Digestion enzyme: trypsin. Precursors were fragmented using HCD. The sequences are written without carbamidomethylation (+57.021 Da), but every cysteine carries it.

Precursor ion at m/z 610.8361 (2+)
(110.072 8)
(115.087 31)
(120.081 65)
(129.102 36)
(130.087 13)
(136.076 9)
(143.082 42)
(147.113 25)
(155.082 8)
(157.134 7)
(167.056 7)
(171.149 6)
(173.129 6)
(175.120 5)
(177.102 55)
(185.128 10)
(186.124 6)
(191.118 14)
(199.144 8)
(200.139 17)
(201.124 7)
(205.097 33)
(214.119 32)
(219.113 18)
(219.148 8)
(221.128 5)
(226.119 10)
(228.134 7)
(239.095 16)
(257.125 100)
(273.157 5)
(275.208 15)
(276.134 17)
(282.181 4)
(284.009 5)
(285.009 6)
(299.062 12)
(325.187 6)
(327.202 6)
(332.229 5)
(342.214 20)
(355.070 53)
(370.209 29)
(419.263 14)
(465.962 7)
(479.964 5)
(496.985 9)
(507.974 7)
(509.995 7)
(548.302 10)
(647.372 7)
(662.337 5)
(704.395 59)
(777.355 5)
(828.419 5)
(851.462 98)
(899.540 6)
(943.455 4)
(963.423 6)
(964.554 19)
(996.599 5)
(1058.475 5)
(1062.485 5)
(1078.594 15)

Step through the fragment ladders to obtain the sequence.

Precursor at m/z 610.8361 and 2+, hence neutral mass 1219.658 Da.

For the y series, read from the C-terminus and start from water plus a proton (19.018):
y1 147.113: +128.095 = K
y2 275.208: +128.095 = K
y3 332.229: +57.021 = G
y4 419.263: +87.034 = S
y5 548.302: +129.039 = E
y6 647.372: +99.070 = V
y7 704.395: +57.023 = G
y8 851.462: +147.067 = F
y9 964.554: +113.092 = L/I
y10 1078.594: +114.040 = N
What is left from the last y ion to MH+: 142.07 = tentatively A + A

For the b series, read from the N-terminus and start from a proton (1.007):
b 143.082: +142.075 = tentatively A + A
b 257.125: +114.043 = N
b 370.209: +113.084 = L/I

Reading, N- to C-terminus: <gap 142.075>NLFGVESGKK (unresolved stretches are given as masses). L stands for leucine or isoleucine, which have the same mass.

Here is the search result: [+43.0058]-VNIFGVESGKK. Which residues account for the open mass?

[+43.0058]-V weighs 142.074, for the gap of 142.075.
Whole peptide: calculated 1219.656 Da, measured 1219.658.

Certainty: 99%
Assigned peaks: 257.13 b2, 851.46 y8, 120.08 F immonium, 704.40 y7, 177.10 internal-FG-28, 143.08 b1, 129.10 y1-18, 205.10 internal-FG, 115.09 a1, 370.21 b3, 147.11 y1, 342.21 a3, 964.55 y9, 200.14 internal-NI-28, 1078.59 y10, 275.21 y2, 419.26 y4, 130.09 y1-17, 548.30 y5, 647.37 y6, 228.13 internal-NI, 186.12 internal-GK, 273.16 internal-SGK, 332.23 y3